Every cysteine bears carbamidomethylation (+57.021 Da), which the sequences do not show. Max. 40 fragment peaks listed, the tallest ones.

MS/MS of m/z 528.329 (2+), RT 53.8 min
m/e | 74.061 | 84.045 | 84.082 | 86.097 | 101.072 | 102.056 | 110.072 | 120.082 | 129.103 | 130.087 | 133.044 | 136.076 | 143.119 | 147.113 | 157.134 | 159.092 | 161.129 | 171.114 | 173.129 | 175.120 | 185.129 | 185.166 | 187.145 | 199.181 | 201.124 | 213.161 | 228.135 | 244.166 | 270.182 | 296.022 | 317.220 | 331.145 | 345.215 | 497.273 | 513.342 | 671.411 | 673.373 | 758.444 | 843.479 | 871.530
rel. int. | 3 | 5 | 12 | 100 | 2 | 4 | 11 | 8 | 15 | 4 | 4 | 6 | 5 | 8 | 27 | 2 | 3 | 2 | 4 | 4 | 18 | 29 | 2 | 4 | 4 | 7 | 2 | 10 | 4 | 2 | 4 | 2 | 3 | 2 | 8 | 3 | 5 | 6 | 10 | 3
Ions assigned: 147.113 y1 +K, 244.166 y2 +P, 345.215 y3 +T, 671.411 y7, 758.444 y8 +S, 871.530 y9 +L, 185.129 b2 +AL, 129.103 y1-H2O, 130.087 y1-NH3, 270.182 y5-H2O^2, 157.134 a2, 173.129 int. LS-CO, 185.166 int. VL-CO, 201.124 int. LS, 213.161 int. VL, 74.061 immonium T, 84.082 immonium K-NH3, 86.097 immonium L/I
Ranking:
* ALLSGGVLTPK (prob. 0.99)
PTMs: none; Cleavages seen: 6 of 10; Source protein: DUF502 domain-containing protein (KsCSTR_21200, Q1Q305); Taxon: Kuenenia stuttgartiensis; Observed mass: 1054.643 Da; Order not shown by the fragments: A1-L2, G5-L8

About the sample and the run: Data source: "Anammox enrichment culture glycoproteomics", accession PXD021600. The study covers Candidatus Kuenenia stuttgartensis and Candidatus Brocadia sapporoensis. Recorded for this sample: material: enrichment culture biomass. The peptides result from digestion with trypsin. MS2 spectra: HCD, acquired on Q Exactive.